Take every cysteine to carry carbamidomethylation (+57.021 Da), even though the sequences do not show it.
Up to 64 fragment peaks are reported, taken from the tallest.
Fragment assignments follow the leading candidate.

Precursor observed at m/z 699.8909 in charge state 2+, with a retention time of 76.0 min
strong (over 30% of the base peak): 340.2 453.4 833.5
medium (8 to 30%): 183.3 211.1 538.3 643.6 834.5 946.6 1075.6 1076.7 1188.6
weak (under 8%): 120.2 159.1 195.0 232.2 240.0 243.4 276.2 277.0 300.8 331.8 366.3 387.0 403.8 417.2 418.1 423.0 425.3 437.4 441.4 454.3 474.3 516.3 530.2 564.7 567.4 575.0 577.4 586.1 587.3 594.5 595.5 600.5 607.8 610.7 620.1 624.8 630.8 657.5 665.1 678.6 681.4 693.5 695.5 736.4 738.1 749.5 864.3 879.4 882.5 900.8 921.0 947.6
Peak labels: 736.4 (y7); 833.5 (y8 +P); 946.6 (y9 +L); 1075.6 (y10 +E); 1188.6 (y11 +L); 643.6 (y12++ +P); 211.1 (b2 +IP); 453.4 (b4 +LE); 183.3 (a2); 425.3 (a4); 538.3 (a5 or y10++); 120.2 (imm. F); 454.3 (b4 iso1); 834.5 (y8 iso1); 947.6 (y9 iso1); 1076.7 (y10 iso1)
Match: IPLELPAFNGTAR
Chance of being right: 99%
Next best: none found
Modified residues: none; Elemental formula: C64H103N17O18; Precursor mass error: +0.4 ppm; Cleavages seen: 6 of 12; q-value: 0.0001; Protein's organism: Methylorubrum extorquens; Neutral mass: 1397.767 Da; Order taken from the database: A7-R13

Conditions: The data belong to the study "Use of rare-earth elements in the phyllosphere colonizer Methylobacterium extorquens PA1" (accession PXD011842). The material is from Methylorubrum extorquens PA1. Digestion enzyme: trypsin. Instrument: Orbitrap Fusion, HCD. Fragment tolerance: 0.5 m/z.